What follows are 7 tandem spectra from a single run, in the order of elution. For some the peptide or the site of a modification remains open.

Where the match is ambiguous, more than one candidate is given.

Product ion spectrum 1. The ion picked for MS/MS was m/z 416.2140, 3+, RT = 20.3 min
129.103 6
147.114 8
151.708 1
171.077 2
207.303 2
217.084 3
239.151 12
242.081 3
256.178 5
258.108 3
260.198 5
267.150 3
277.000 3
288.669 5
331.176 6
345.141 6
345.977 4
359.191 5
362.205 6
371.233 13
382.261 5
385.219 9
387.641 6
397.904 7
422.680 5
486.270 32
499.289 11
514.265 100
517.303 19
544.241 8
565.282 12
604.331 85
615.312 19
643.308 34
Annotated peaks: y1 +K at 147.114 | y2 +I at 260.198 | y4 +EQ at 517.303 | y5 +S at 604.331 | b2 +VR at 256.178 | b3 +Q(+0.98) at 385.219 | b4 +E at 514.265 | b5 +E at 643.308 | y1-H2O at 129.103 | y3-NH3 at 371.233 | y4-H2O at 499.289 | y9-H2O++ at 565.282 | b2-NH3 at 239.151 | a4 at 486.270 | a5 at 615.312 | internal ES at 217.084 | internal EQ at 258.108 | internal SEQ at 345.141 | internal RQ(+0.98)EE at 544.241
Peptide call: VRQ(+0.98)EESEQIK
How sure: 0.99
Precursor error: +0.1 ppm
Bonds covered: 7 of 9
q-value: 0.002
Observed mass: 1245.620 Da

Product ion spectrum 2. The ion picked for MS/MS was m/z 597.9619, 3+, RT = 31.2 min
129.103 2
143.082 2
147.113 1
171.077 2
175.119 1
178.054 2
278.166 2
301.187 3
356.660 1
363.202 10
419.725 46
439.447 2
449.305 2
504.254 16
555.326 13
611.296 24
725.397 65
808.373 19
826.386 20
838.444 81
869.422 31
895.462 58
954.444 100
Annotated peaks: y1 +R at 175.119 | y5 at 555.326 | y5++ at 278.166 | y7 +P(+15.99)G at 725.397 | y7++ at 363.202 | y8 +P(+15.99) at 838.444 | y8++ at 419.725 | y9 +G at 895.462 | b6 at 611.296 | b9 +AGS at 826.386 | b11 +AG at 954.444 | b9-H2O at 808.373 | internal GP(+15.99)-CO at 143.082 | internal GP(+15.99) at 171.077
Peptide call: RGPNGEAGSAGP(+15.99)P(+15.99)GPP(+15.99)GLR
How sure: 0.35
Observed mass: 1790.864 Da

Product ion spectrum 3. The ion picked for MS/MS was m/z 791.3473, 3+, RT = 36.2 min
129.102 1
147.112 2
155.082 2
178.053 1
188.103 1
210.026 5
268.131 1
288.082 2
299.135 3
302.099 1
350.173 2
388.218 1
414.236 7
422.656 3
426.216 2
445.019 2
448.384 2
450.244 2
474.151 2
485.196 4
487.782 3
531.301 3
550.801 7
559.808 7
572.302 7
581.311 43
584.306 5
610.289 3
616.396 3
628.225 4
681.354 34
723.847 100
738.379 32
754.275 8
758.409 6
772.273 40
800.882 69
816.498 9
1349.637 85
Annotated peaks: y1 +K at 147.112 | y4 +PP(+15.99)G at 414.236 | y6 +P(+15.99)G at 584.306 | y7 +P at 681.354 | y8 +G at 738.379 | y15 at 1349.637 | y16++ +P at 723.847 | y18++ +PG at 800.882 | b3 +GED at 302.099 | b5 +GD at 474.151 | b8 +P(+15.99)GQ at 772.273 | y1-H2O at 129.102 | y14-NH3++ at 610.289 | b8-H2O at 754.275 | internal PG at 155.082 | internal GPP(+15.99) at 268.131 | internal DGD at 288.082 | internal P(+15.99)GQ at 299.135
Peptide call: GEDGDP(+15.99)GQPGPP(+15.99)GPSGEAGPP(+15.99)GPP(+15.99)GK
How sure: 0.35
Observed mass: 2371.020 Da

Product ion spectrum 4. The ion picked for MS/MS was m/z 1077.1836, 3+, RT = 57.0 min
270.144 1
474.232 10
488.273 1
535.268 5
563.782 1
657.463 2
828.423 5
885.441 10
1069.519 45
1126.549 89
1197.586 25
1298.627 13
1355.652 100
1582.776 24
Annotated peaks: y4 at 474.232 | y8 at 828.423 | y9 +G at 885.441 | y11 +PS at 1069.519 | y11++ at 535.268 | y12 +G at 1126.549 | y12++ at 563.782 | y13 +A at 1197.586 | y14 +T at 1298.627 | y15 +G at 1355.652 | y18 +GAV at 1582.776 | internal P(+15.99)GV at 270.144
Peptide call: GPSGP(+15.99)P(+15.99)GPDGNKGEP(+15.99)GVVGAVGTAGPSGPSGLP(+15.99)GER
How sure: 0.10
Next best: GPSGPP(+15.99)GP(+15.99)DGNKGEP(+15.99)GVVGAVGTAGPSGPSGLP(+15.99)GER (prob. 0.10); GP(+15.99)SGPP(+15.99)GPDGNKGEP(+15.99)GVVGAVGTAGPSGPSGLP(+15.99)GER (prob. 0.10)
Observed mass: 3228.529 Da

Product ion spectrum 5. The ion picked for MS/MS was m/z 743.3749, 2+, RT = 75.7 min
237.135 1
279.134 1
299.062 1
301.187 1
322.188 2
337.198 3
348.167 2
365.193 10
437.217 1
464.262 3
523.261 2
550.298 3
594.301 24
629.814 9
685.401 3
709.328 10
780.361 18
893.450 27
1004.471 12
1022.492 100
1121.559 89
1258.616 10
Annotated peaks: y4 at 523.261 | y5 +A at 594.301 | y6 +D at 709.328 | y7 +A at 780.361 | y8 +L at 893.450 | y9 +E at 1022.492 | y10 +V at 1121.559 | y11 +H at 1258.616 | y11++ at 629.814 | b3 +(+43.01)-IAH at 365.193 | b4 +V at 464.262 | a3 at 337.198 | internal HV at 237.135 | internal AHVE at 437.217
Peptide call: (+43.01)-IAHVELADAGQYR
How sure: 0.85
Precursor error: -1.3 ppm
Bonds covered: 8 of 12
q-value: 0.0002
Observed mass: 1484.735 Da

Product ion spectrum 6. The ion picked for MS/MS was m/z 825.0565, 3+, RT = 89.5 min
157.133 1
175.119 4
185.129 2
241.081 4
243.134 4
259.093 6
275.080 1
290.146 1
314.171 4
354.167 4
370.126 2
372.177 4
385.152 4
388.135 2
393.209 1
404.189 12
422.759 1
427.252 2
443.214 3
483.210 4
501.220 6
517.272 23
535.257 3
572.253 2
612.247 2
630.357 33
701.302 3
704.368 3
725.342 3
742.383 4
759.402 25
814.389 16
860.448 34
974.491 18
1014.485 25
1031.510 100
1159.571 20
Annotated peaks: y1 +R at 175.119 | y2 +D at 290.146 | y3 +N at 404.189 | y4 +I at 517.272 | y5 +L at 630.357 | y6 +E at 759.402 | y7 +T at 860.448 | y8 +N at 974.491 | y9 +G at 1031.510 | y10 +Q at 1159.571 | b2 +IA at 185.129 | b3 +Q(+0.98) at 314.171 | b4 +L at 427.252 | b7 +EEE at 814.389 | y9-NH3 at 1014.485 | a2 at 157.133 | internal EE-H2O at 241.081 | internal Q(+0.98)L at 243.134 | internal EE at 259.093 | internal Q(+0.98)LE-H2O at 354.167 | internal EEE-H2O at 370.126 | internal Q(+0.98)LE at 372.177 | internal EEE at 388.135 | internal AQ(+0.98)LE at 443.214 | internal Q(+0.98)LEE at 501.220
Peptide call: IAQ(+0.98)LEEELEEEQGNTELINDR
How sure: 0.99
Precursor error: -1.1 ppm
Bonds covered: 14 of 20
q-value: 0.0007
Observed mass: 2472.148 Da

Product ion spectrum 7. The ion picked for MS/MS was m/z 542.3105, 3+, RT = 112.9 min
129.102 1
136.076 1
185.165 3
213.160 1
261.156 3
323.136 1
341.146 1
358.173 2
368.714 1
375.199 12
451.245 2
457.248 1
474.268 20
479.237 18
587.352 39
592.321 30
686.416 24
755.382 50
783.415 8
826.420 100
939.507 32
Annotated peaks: y2 +NK at 261.156 | y3 +N at 375.199 | y4 +V at 474.268 | y5 +L at 587.352 | y6 +V at 686.416 | b4 at 479.237 | b5 +L at 592.321 | b6 +Y at 755.382 | b7 +A at 826.420 | b8 +L at 939.507 | y1-H2O at 129.102 | y3-NH3 at 358.173 | a4 at 451.245 | internal LV-CO at 185.165 | internal LV at 213.160 | Y immonium at 136.076
Peptide call: (+43.01)-GLQHLYALVLVNNK
How sure: 0.85
Precursor error: -0.0 ppm
Bonds covered: 9 of 13
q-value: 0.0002
Observed mass: 1623.910 Da

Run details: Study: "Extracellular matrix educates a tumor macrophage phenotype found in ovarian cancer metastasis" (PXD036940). Source organism: Homo sapiens. Experimental condition: clinical group: ovarian cancer metastasis; extract: ECM enrichment, urea solubilization, trypsin digest. Enzyme used for proteolysis: trypsin. Data acquired on Q Exactive.